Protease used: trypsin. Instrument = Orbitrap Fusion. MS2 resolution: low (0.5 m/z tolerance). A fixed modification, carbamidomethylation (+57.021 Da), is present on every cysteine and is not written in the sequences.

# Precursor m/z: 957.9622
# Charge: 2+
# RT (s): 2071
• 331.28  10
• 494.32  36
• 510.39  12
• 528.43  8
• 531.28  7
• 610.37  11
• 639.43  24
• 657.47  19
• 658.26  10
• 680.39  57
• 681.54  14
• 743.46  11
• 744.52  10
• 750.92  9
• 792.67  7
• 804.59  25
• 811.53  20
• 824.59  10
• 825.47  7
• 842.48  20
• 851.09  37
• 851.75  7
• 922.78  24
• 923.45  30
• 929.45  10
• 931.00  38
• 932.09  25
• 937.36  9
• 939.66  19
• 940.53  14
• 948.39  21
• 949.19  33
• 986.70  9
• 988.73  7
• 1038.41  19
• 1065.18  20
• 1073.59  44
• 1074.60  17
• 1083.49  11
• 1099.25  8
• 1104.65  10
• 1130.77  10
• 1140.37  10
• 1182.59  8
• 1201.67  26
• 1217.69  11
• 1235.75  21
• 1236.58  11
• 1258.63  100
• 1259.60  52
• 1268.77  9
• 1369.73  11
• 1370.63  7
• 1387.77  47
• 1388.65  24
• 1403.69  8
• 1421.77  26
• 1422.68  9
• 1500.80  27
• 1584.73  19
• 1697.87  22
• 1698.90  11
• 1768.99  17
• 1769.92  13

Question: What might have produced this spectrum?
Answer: TLAELEGQDFMGEYLAK - almost certain, 99%

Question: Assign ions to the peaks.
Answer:
331.28 y3
494.32 y4
510.39 b5-H2O
528.43 b5
639.43 b6-H2O
657.47 b6
680.39 y6
681.54 y6+i
750.92 y13²⁺
811.53 y7
824.59 b8-H2O
842.48 b8
851.09 y15²⁺
949.19 p-H2O²⁺
1073.59 y9
1074.60 y9+i
1104.65 b10
1201.67 y10
1217.69 b11-H2O
1235.75 b11
1236.58 b11+i
1258.63 y11
1259.60 y11+i
1369.73 y12-H2O
1387.77 y12
1388.65 y12+i
1403.69 b13-H2O
1421.77 b13
1422.68 b13+i
1500.80 y13
1584.73 b14
1697.87 b15
1698.90 b15+i
1768.99 b16
1769.92 b16+i

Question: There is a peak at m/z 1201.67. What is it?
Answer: m/z 1201.67 = y10; the last 10 residues (QDFMGEYLAK), charge 1+.

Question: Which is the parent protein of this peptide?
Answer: Selenium-dependent xanthine dehydrogenase (xdh, A0ABT5UPW7), residues 686 to 702; the same sequence is also encoded elsewhere (other genes: 2).